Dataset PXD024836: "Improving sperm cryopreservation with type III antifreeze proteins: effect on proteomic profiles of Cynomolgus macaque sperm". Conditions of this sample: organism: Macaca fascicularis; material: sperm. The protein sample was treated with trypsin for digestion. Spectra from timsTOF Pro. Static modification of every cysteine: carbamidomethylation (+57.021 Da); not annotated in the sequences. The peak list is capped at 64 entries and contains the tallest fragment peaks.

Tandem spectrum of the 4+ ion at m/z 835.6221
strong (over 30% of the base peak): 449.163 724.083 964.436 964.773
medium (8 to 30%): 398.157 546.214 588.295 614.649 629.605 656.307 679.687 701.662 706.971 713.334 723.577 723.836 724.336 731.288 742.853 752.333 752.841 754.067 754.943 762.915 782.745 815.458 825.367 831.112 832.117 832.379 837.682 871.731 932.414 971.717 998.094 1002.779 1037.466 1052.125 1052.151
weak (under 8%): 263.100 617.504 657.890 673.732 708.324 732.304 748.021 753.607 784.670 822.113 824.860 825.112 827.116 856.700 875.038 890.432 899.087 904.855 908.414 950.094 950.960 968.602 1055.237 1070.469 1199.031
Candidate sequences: no confident match
Measured neutral mass: 3338.459 Da